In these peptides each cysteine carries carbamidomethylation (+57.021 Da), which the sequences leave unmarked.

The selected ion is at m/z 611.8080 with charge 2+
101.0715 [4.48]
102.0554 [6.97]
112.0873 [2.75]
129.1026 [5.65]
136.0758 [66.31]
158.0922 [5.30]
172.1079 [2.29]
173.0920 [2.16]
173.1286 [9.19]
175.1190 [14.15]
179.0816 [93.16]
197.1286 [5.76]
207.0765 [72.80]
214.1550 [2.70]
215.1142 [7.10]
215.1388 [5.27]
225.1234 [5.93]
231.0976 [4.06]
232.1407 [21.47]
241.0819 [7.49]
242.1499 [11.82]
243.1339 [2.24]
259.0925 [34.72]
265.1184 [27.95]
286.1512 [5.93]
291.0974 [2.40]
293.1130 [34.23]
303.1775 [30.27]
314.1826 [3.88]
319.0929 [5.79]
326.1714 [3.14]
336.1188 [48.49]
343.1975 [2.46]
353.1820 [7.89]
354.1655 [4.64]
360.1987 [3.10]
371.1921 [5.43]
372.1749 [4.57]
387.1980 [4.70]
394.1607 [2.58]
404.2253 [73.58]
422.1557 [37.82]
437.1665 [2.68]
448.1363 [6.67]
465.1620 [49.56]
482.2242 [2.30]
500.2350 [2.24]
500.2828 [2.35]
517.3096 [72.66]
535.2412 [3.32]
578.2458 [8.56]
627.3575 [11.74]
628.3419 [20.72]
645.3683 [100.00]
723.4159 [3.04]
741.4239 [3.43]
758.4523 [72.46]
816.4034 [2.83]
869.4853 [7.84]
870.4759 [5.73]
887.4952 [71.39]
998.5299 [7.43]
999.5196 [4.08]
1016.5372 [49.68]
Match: [+43.0058]-YEELQITAGR (strong)
Chemical formula: C52H83N15O19
Calculated monoisotopic mass: 1221.5990 Da
Share of listed intensity explained: 87%
Interpreted peaks:
| m/z | ion |
|---|---|
| 101.0715 | Imm-Q |
| 102.0554 | Imm-E |
| 112.0873 | Imm-R-NH3 |
| 136.0758 | Imm-Y |
| 158.0922 | y1-NH3 |
| 173.0920 | int(TA) |
| 175.1190 | y1 |
| 179.0816 | a1 |
| 197.1286 | int(IT-H2O) |
| 207.0765 | b1 |
| 214.1550 | int(LQ-CO) |
| 215.1142 | y2-NH3 |
| 215.1388 | int(IT) |
| 225.1234 | int(EL-H2O) |
| 231.0976 | int(EE-CO) |
| 232.1407 | y2 |
| 241.0819 | int(EE-H2O) |
| 242.1499 | int(LQ) |
| 243.1339 | int(EL) |
| 259.0925 | int(EE) |
| 286.1512 | y3-NH3 |
| 303.1775 | y3 |
| 314.1826 | y6-H2O++ |
| 336.1188 | b2 |
| 343.1975 | int(QIT) |
| 353.1820 | int(ELQ-H2O) |
| 354.1655 | int(EEL-H2O) |
| 371.1921 | int(ELQ) |
| 372.1749 | int(EEL) |
| 387.1980 | y4-NH3 |
| 404.2253 | y4 |
| 437.1665 | a3 |
| 465.1620 | b3 |
| 500.2350 | int(EELQ) |
| 500.2828 | y5-NH3 |
| 517.3096 | y5 |
| 578.2458 | b4 |
| 627.3575 | y6-H2O |
| 628.3419 | y6-NH3 |
| 645.3683 | y6 |
| 741.4239 | y7-NH3 |
| 758.4523 | y7 |
| 869.4853 | y8-H2O |
| 870.4759 | y8-NH3 |
| 887.4952 | y8 |
| 998.5299 | y9-H2O |
| 999.5196 | y9-NH3 |
| 1016.5372 | y9 |

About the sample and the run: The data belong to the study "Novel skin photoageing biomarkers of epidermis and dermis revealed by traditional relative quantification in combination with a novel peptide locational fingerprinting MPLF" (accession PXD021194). The sample analysed here came from Homo sapiens. Conditions of this sample: material: skin epidermis. Protease for the digest: trypsin. Data were collected with HCD fragmentation on Q Exactive.